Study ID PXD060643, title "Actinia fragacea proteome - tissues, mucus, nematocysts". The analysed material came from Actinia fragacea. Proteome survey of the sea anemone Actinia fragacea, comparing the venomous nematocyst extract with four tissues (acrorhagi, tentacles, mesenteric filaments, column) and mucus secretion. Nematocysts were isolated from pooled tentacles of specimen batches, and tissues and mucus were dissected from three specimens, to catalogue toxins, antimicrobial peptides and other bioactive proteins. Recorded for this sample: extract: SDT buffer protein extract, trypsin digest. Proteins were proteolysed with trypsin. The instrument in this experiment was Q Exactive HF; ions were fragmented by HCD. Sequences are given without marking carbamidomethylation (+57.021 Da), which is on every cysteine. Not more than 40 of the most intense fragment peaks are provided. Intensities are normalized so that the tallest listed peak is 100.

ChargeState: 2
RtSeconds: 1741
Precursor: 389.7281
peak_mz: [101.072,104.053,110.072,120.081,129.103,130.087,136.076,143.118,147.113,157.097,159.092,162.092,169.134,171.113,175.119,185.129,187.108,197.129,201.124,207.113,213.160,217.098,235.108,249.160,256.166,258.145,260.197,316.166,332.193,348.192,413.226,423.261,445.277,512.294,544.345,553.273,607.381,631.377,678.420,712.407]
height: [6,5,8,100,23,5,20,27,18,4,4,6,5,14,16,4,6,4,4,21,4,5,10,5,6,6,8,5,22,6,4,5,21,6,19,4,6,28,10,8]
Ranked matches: {"FSVLGQK": "99%"}
Monoisotopic mass: 777.4385 Da; Precursor mass error: +4.1 ppm; Explained intensity: 70%; Cleavages seen: 5 of 6; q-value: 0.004; Source protein: Uncharacterized protein LOC116303313 (LOC116303313, A0A6P8IQZ6); Location: 78-84; Cleavage: one end was not made by the enzyme
Labelled peaks: 120.081 [immonium F], 631.377 [y6+], 143.118 [internal-LG-CO], 129.103 [y1-H2O+], 332.193 [y3+], 445.277 [y4+], 207.113 [a2+], 544.345 [y5+], 147.113 [y1+], 171.113 [internal-LG], 235.108 [b2+], 258.145 [y2-NH3+], 187.108 [internal-SV], 101.072 [immonium Q], 217.098 [b2-H2O+], 130.087 [y1-NH3+], 316.166 [b3-H2O+], 213.160 [internal-VL]